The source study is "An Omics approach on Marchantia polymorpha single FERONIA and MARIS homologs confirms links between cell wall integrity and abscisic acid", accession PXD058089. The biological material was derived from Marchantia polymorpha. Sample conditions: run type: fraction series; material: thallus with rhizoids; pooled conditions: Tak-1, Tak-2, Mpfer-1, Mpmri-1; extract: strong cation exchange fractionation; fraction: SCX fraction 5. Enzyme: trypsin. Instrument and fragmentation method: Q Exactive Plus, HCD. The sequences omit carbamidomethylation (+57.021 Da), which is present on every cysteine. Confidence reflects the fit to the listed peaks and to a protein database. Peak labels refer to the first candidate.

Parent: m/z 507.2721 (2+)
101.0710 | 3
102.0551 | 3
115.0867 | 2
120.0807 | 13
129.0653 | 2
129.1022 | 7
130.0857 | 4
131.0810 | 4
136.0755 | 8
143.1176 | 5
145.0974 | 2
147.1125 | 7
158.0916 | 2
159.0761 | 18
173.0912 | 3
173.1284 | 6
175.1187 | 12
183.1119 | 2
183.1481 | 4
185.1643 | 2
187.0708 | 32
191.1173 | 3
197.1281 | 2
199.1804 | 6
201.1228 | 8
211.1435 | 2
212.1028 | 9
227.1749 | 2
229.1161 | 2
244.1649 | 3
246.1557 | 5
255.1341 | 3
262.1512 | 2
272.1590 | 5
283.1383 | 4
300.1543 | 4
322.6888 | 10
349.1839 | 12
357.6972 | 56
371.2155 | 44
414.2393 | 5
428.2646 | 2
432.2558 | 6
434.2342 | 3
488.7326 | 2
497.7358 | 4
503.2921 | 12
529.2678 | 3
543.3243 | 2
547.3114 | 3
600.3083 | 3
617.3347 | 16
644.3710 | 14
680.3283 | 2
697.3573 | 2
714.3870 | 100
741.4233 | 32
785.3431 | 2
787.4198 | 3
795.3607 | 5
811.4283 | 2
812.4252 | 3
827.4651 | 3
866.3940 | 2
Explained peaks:
m/z 175.1187: y1
m/z 432.2558: y4
m/z 503.2921: y5
m/z 617.3347: y6
m/z 714.3870: y7
m/z 357.6972: y7²⁺
m/z 827.4651: y8
m/z 414.2393: y8²⁺
m/z 187.0708: b2
m/z 300.1543: b3
m/z 158.0916: y1-NH3
m/z 600.3083: y6-NH3
m/z 697.3573: y7-NH3
m/z 349.1839: y7-NH3²⁺
m/z 159.0761: a2
m/z 272.1590: a3
m/z 101.0710: internal AG-CO
m/z 129.0653: internal AG
m/z 173.1284: internal SL-CO
m/z 183.1119: internal SL-H2O
m/z 183.1481: internal LP-CO
m/z 201.1228: internal SL
m/z 211.1435: internal LP
m/z 212.1028: internal PN
m/z 283.1383: internal PNA
Possible peptides:
  DALPNAGSLR 99%
Modified residues: none
Formula: C42H72N14O15
Intensity explained: 59%
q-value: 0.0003
Residues whose order the peaks leave open: D1-A2, G7-L9